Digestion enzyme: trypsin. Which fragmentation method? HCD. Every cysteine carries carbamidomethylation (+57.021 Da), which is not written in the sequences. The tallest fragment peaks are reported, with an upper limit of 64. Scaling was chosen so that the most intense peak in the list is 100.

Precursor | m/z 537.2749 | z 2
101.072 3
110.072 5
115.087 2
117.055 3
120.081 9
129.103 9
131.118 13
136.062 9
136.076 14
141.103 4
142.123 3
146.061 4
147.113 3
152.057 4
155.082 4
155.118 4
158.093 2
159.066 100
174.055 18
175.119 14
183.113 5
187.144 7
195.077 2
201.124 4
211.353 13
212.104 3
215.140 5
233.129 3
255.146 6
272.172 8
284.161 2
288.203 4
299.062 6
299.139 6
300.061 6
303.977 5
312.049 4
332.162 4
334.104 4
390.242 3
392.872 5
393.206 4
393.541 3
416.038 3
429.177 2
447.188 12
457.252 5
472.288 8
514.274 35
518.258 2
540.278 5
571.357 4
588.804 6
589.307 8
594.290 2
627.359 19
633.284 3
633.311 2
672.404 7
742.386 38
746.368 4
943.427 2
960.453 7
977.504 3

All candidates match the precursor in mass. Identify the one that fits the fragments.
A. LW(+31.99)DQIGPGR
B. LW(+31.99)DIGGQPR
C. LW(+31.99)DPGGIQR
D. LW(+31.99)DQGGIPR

Answer: B
Matched b and y ion counts: 6 for A, 9 for B, 6 for C and 7 for D.

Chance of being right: 85%
Assigned peaks: {"742.39": "y7", "514.27": "y5", "627.36": "y6", "175.12": "y1", "447.19": "b3", "272.17": "y2", "960.45": "y8", "255.15": "y2-NH3", "457.25": "y4", "332.16": "b2", "101.07": "imm Q", "158.09": "y1-NH3", "429.18": "b3-H2O", "943.43": "y8-NH3"}